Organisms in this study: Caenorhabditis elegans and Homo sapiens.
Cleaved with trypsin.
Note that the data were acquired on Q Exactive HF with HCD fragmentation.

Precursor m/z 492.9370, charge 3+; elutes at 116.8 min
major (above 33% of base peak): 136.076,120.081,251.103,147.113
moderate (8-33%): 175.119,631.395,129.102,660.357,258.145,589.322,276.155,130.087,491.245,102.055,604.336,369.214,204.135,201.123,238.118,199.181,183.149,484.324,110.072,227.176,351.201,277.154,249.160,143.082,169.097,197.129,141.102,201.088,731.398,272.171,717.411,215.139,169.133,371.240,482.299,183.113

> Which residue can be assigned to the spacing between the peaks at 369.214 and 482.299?
With a residue mass of 113.084, leucine or isoleucine (L/I) matches the gap of 113.085.

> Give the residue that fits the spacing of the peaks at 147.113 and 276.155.
The gap equals 129.042 and corresponds to glutamate (E), which has a residue mass of 129.043.

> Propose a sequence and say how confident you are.
LPGTIYTAAAEIEK - secure, 99%

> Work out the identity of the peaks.
E immonium: 102.055
y1-H2O: 129.102
y1-NH3: 130.087
Y immonium: 136.076
y1: 147.113
a2: 183.149
y2-H2O: 258.145
y2: 276.155
b4-H2O: 351.201
b4: 369.214
b5: 482.299
y5: 589.322
y6: 660.357
y7: 731.398